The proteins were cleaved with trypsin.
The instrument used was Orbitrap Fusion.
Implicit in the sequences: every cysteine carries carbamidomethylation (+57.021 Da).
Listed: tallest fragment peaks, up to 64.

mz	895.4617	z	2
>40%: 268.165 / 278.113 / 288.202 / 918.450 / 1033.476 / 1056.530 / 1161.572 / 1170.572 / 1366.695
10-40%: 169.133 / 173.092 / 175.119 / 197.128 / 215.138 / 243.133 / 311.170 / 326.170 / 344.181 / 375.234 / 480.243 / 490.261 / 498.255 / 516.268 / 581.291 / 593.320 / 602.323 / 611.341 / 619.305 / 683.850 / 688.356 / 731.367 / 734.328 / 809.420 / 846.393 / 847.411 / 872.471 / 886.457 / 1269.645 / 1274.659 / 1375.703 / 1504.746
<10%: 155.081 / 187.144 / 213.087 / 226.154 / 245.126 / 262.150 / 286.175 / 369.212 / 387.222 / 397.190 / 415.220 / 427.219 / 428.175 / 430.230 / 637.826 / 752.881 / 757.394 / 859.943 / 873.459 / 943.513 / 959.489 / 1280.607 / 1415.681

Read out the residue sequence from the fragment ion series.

At charge 2+, a precursor m/z of 895.4617 gives a neutral mass of 1788.909 Da.

In the y series, reading runs from the C-terminus and begins at water plus a proton (19.018):
y1 175.119: +156.101 = R
y2 262.150: +87.031 = S
y3 375.234: +113.084 = L/I
y4 490.261: +115.027 = D
y5 619.305: +129.044 = E
y6 734.328: +115.023 = D
y7 847.411: +113.083 = L/I
y8 918.450: +71.039 = A
y9 1033.476: +115.026 = D
y10 1161.572: +128.096 = K
y11 1274.659: +113.087 = L/I
y12 1375.703: +101.044 = T
y13 1504.746: +129.043 = E
Between the last y ion and the whole peptide (MH+): 285.17 = an open gap

In the b series, reading runs from the N-terminus and begins at a proton (1.007):
b2 173.092: +172.085 = maybe A + T; order not shown
b3 286.175: +113.083 = L/I
b4 415.220: +129.045 = E
b5 516.268: +101.048 = T
b(n) 872.471: +356.203 = an open gap
b(n) 943.513: +71.042 = A
b(n) 1415.681: +472.168 = an open gap
Taking water and the last b ion from MH+ leaves 356.22 = an open gap

So far the sequence reads [172.085 Da]LETLKDALDEDLSR, with masses in place of the unread parts. Mass does not tell L from I, so L stands for either.

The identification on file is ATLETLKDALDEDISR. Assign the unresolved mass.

172.085 Da is AT, whose residues add up to 172.085.
The peptide's calculated mass is 1788.911 Da.

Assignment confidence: 0.99
Interpreted peaks: 1033.476 = y9, 1161.572 = y10, 918.450 = y8, 268.165 = b3-H2O, 375.234 = y3, 619.305 = y5, 1274.659 = y11, 1375.703 = y12, 175.119 = y1, 498.255 = b5-H2O, 847.411 = y7, 734.328 = y6, 886.457 = precursor-H2O^2, 197.128 = internal TL-H2O, 243.133 = internal LE, 326.170 = internal TLE-H2O, 344.181 = internal TLE, 173.092 = b2, 688.356 = y12^2, 611.341 = b6-H2O, 490.261 = y4, 1504.746 = y13, 581.291 = y10^2, 809.420 = y14^2, 872.471 = b8, 516.268 = b5, 215.138 = internal TL, 415.220 = b4, 752.881 = y13^2, 187.144 = internal TL-CO, 943.513 = b9, 262.150 = y2, 286.175 = b3, 245.126 = y2-NH3, 859.943 = y15^2, 387.222 = a4, 637.826 = y11^2, 155.081 = b2-H2O, 1415.681 = b13
Looks chimeric with: GGYFPVNPIDEAQDLR (2+, m/z 895.94): 278.113 = b3, 288.202 = y2, 602.323 = y5, 731.367 = y6, 846.393 = y7, 1056.530 = y9, 1170.572 = y10, 1269.645 = y11, 1366.695 = y12